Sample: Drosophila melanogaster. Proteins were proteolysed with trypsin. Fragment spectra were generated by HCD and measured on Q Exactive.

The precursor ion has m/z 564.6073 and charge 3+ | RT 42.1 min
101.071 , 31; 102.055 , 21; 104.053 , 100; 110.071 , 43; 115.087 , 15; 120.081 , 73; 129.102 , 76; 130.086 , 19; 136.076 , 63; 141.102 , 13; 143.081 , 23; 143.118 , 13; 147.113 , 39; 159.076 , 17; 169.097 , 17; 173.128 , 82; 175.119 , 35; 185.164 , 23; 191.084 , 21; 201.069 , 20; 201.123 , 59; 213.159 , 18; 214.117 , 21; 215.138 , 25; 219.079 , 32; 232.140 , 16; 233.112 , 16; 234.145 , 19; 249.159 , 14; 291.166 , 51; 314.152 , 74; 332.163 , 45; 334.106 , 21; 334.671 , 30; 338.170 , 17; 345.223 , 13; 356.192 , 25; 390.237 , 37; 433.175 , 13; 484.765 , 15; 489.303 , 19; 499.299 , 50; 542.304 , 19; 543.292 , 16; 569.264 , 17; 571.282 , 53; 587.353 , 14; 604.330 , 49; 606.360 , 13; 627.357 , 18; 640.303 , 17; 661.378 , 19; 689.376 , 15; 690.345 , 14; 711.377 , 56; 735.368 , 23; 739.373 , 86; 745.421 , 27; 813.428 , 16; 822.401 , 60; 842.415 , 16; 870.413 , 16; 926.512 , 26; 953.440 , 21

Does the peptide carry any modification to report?
None to report.

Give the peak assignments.
mz,ion
147.113,y1 +K
234.145,y2 +S
291.166,y3 +G
390.237,y4 +V
489.303,y5 +V
604.330,y6 +D
735.368,y7 +M
822.401,y8 +S
953.440,y9 +M
571.282,b5
334.671,b6++ +P
739.373,b7 +A
870.413,b8 +M
130.086,y1-NH3
129.102,a2
711.377,a7
842.415,a8
334.106,SMD internal
433.175,SMDV internal
102.055,immonium E
104.053,immonium M

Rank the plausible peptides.
VGREEPAMSMDVVGSK
Posterior probability: 99%